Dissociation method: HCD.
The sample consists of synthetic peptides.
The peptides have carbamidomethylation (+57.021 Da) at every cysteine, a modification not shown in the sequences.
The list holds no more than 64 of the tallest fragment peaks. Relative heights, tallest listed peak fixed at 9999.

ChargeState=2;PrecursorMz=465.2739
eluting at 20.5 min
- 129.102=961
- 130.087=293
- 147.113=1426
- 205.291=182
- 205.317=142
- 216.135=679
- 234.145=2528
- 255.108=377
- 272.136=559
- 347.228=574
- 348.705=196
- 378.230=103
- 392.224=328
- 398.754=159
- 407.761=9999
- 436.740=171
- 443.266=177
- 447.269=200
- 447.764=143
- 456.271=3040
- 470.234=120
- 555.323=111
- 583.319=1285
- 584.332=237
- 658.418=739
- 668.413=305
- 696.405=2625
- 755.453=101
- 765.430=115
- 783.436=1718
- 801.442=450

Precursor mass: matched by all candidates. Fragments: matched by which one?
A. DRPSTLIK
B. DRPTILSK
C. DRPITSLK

Candidate B, DRPTILSK. Matches (b and y ions) = 6 for A, 12 for B and 8 for C.

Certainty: firm
Ion assignments: {"y(1)-H2O": 129.102, "y(1)-NH3": 130.087, "y(1)": 147.113, "y(2)-H2O": 216.135, "y(2)": 234.145, "b(2)-NH3": 255.108, "b(2)": 272.136, "y(3)": 347.228, "b(6)++": 348.705, "b(7)++": 392.224, "y(7)-H2O++": 398.754, "y(7)++": 407.761, "precursor-H2O++": 456.271, "b(4)": 470.234, "a(5)": 555.323, "b(5)": 583.319, "y(6)": 658.418, "a(6)": 668.413, "b(6)": 696.405, "b(7)-H2O": 765.430, "b(7)": 783.436}